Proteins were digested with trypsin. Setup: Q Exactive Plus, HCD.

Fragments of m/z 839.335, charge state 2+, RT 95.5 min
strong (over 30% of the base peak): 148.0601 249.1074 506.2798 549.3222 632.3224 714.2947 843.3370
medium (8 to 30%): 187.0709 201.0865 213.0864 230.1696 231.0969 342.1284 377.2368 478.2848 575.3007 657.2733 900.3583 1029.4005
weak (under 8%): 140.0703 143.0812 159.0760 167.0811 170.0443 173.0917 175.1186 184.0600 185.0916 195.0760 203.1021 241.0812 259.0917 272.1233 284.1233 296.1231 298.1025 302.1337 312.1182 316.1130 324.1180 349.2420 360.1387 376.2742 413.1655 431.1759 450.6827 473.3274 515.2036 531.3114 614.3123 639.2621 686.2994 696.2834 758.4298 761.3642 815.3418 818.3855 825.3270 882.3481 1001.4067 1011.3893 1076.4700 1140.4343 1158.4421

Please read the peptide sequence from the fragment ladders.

The neutral mass calculated from the precursor m/z 839.335 and charge 2+ is 1676.655 Da.

b series, N-terminal end first, starting from the mass of a proton (1.007):
b1 377.2368: +376.2295 = F with the terminal +229.16
b2 506.2798: +129.0430 = E
b3 657.2733: +150.9935 = C(+47.98)
b4 714.2947: +57.0214 = G
b5 843.3370: +129.0423 = E
b6 900.3583: +57.0213 = G
b7 1029.4005: +129.0422 = E
b8 1158.4421: +129.0416 = E
From the last b ion up to MH+ less water: 501.21 = an unresolved gap

What the steps support is [TMT6plex]-FEC[Trioxidation]GEGEE[gap 501.21]; they leave the rest open.

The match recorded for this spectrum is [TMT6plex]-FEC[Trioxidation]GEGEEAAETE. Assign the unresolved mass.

501.21 Da is AAETE, whose residues add up to 501.207.
Whole peptide: calculated 1676.656 Da, measured 1676.655.

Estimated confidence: highly likely
Peak identities:
internal AA	143.0812
y1	148.0601
internal GE-CO	159.0760
internal EA-CO	173.0917
internal GE	187.0709
internal EA	201.0865
whole tag	230.1696
y2-H2O	231.0969
internal EE-H2O	241.0812
y2	249.1074
internal EE	259.0917
internal EAA	272.1233
internal AET-H2O	284.1233
internal EGE-H2O	298.1025
internal AET	302.1337
internal EGE	316.1130
a1	349.2420
y3-H2O	360.1387
b1	377.2368
y4-H2O	431.1759
a2	478.2848
b2	506.2798
b3-H2O	639.2621
b3	657.2733
a4	686.2994
b4-H2O	696.2834
b4	714.2947
a5	815.3418
b5-H2O	825.3270
b5	843.3370
b6-H2O	882.3481
b6	900.3583
a7	1001.4067
b7-H2O	1011.3893
b7	1029.4005
b8-H2O	1140.4343
b8	1158.4421